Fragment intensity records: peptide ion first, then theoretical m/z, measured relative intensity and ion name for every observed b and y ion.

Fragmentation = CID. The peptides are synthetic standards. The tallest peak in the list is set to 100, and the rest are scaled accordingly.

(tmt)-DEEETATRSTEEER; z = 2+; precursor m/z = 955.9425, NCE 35
304.162 ... 10 (y2)
345.197 ... 5 (b1)
433.204 ... 8 (y3)
474.240 ... 6 (b2)
581.283 ... 1 (b8++)
590.284 ... 3 (y10++)
603.282 ... 7 (b3)
654.805 ... 5 (y11++)
663.294 ... 2 (y5)
719.326 ... 4 (y12++)
732.325 ... 14 (b4)
739.844 ... 3 (b11++)
750.326 ... 10 (y6)
783.848 ... 100 (y13++)
804.365 ... 3 (b12++)
833.373 ... 3 (b5)
868.887 ... 24 (b13++)
904.410 ... 6 (b6)
906.428 ... 2 (y7)
1005.457 ... 4 (b7)
1007.475 ... 1 (y8)
1161.558 ... 7 (b8)
1179.560 ... 9 (y10)
1248.591 ... 1 (b9)
1308.603 ... 5 (y11)
1349.638 ... 1 (b10)
1437.645 ... 4 (y12)
1478.681 ... 11 (b11)
1566.688 ... 5 (y13)
1607.723 ... 18 (b12)
1736.766 ... 18 (b13)

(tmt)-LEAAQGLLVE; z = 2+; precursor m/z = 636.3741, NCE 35
247.129 ... 44 (y2)
360.213 ... 22 (y3)
614.371 ... 33 (b4)
658.377 ... 11 (y6)
742.430 ... 11 (b5)
912.535 ... 89 (b7)
1025.619 ... 100 (b8)

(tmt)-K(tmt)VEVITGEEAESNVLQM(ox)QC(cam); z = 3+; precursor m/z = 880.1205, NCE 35
408.273 ... 5 (b3++)
454.142 ... 11 (y3)
457.807 ... 5 (b4++)
514.349 ... 5 (b5++)
564.873 ... 9 (b6++)
582.201 ... 11 (y4)
587.428 ... 11 (b1)
593.384 ... 5 (b7++)
657.905 ... 11 (b8++)
686.497 ... 5 (b2)
695.285 ... 32 (y5)
722.427 ... 11 (b9++)
757.945 ... 18 (b10++)
794.354 ... 11 (y6)
815.539 ... 23 (b3)
822.466 ... 43 (b11++)
865.982 ... 9 (b12++)
908.396 ... 5 (y7)
914.608 ... 5 (b4)
923.004 ... 25 (b13++)
972.538 ... 86 (b14++)
995.428 ... 9 (y8)
1027.692 ... 2 (b5)
1029.080 ... 98 (b15++)
1093.109 ... 100 (b16++)
1124.471 ... 5 (y9)
1128.739 ... 5 (b6)
1166.627 ... 41 (b17++)
1195.508 ... 5 (y10)
1230.656 ... 25 (b18++)

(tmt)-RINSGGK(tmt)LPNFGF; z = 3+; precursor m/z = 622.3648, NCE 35
193.639 ... 1 (b1++)
223.108 ... 4 (y2)
307.203 ... 4 (b3++)
350.719 ... 5 (b4++)
370.176 ... 5 (y3)
379.230 ... 5 (b5++)
386.271 ... 5 (b1)
407.740 ... 2 (b6++)
484.219 ... 4 (y4)
499.355 ... 100 (b2)
526.311 ... 2 (y7++)
554.821 ... 4 (y8++)
581.272 ... 33 (y5)
583.332 ... 4 (y9++)
586.369 ... 39 (b7++)
626.848 ... 2 (y10++)
642.911 ... 64 (b8++)
683.869 ... 2 (y11++)
691.438 ... 4 (b9++)
694.356 ... 6 (y6)
700.430 ... 4 (b4)
740.411 ... 45 (y12++)
748.459 ... 65 (b10++)
757.452 ... 4 (b5)
814.473 ... 5 (b6)
821.993 ... 12 (b11++)
850.504 ... 21 (b12++)
1165.657 ... 2 (y9)
1252.689 ... 1 (y10)

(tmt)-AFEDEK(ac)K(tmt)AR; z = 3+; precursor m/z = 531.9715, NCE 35
175.119 ... 4 (y1)
246.156 ... 1 (y2)
301.207 ... 4 (b1)
302.211 ... 2 (y3++)
387.263 ... 26 (y4++)
448.276 ... 5 (b2)
451.785 ... 100 (y5++)
496.250 ... 13 (b6++)
509.298 ... 26 (y6++)
573.819 ... 3 (y7++)
577.318 ... 12 (b3)
603.414 ... 1 (y3)
647.354 ... 11 (y8++)
674.879 ... 24 (b7++)
692.345 ... 75 (b4)
710.398 ... 34 (b8++)
821.388 ... 9 (b5)
991.493 ... 1 (b6)

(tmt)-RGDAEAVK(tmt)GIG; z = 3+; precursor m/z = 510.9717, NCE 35
189.123 ... 3 (y2)
193.639 ... 6 (b1++)
279.664 ... 91 (b3++)
315.182 ... 9 (b4++)
379.703 ... 47 (b5++)
386.271 ... 6 (b1)
415.222 ... 47 (b6++)
443.293 ... 9 (b2)
451.779 ... 3 (y7++)
464.756 ... 41 (b7++)
487.298 ... 24 (y8++)
558.320 ... 6 (b3)
603.403 ... 47 (y4)
629.357 ... 15 (b4)
643.385 ... 53 (b8++)
671.896 ... 100 (b9++)
702.471 ... 18 (y5)
728.438 ... 6 (b10++)
758.399 ... 6 (b5)
773.508 ... 24 (y6)
829.437 ... 12 (b6)
928.505 ... 3 (b7)
973.588 ... 29 (y8)

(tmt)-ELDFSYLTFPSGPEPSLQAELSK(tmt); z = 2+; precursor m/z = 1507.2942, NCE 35
463.308 ... 3 (y2)
576.392 ... 3 (y3)
587.324 ... 22 (b3)
705.434 ... 3 (y4)
734.392 ... 7 (b4)
776.472 ... 5 (y5)
821.424 ... 14 (b5)
834.954 ... 1 (y14++)
904.530 ... 3 (y6)
984.488 ... 20 (b6)
1017.614 ... 3 (y7)
1097.572 ... 42 (b7)
1198.619 ... 27 (b8)
1201.699 ... 31 (y9)
1328.191 ... 22 (y22++)
1330.742 ... 2 (y10)
1345.688 ... 26 (b9)
1427.794 ... 11 (y11)
1442.740 ... 3 (b10)
1484.816 ... 14 (y12)
1529.773 ... 1 (b11)
1571.848 ... 6 (y13)
1586.794 ... 1 (b12)
1668.901 ... 100 (y14)
1812.889 ... 9 (b14)
1815.969 ... 17 (y15)
1917.017 ... 17 (y16)

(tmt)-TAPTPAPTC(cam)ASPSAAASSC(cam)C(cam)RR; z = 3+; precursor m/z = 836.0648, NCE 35
331.220 ... 10 (y2)
402.255 ... 16 (b2)
448.695 ... 1 (y7++)
484.213 ... 2 (y8++)
499.308 ... 2 (b3)
519.732 ... 1 (y9++)
600.355 ... 16 (b4)
611.774 ... 8 (y11++)
655.290 ... 4 (y12++)
738.313 ... 2 (y5)
768.445 ... 26 (b6)
770.824 ... 3 (y14++)
821.348 ... 28 (y15++)
825.345 ... 1 (y6)
869.875 ... 13 (y16++)
905.393 ... 2 (y17++)
953.919 ... 23 (y18++)
966.546 ... 2 (b8)
967.420 ... 1 (y8)
1004.443 ... 4 (y19++)
1038.457 ... 1 (y9)
1052.970 ... 100 (y20++)
1088.488 ... 30 (y21++)
1126.576 ... 2 (b9)
1166.538 ... 14 (b21++)
1197.614 ... 3 (b10)
1284.646 ... 6 (b11)

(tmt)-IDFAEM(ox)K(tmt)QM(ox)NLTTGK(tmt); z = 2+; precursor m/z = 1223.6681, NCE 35
433.297 ... 25 (y2)
458.281 ... 75 (b2)
534.345 ... 50 (y3)
635.393 ... 50 (y4)
676.387 ... 25 (b4)
748.477 ... 25 (y5)
805.429 ... 50 (b5)
821.457 ... 50 (y10++)
862.520 ... 50 (y6)
995.031 ... 100 (y13++)
1052.545 ... 50 (y14++)
1137.614 ... 50 (y8)
1309.723 ... 25 (b7)
1437.781 ... 50 (b8)
1641.907 ... 25 (y10)
1989.055 ... 50 (y13)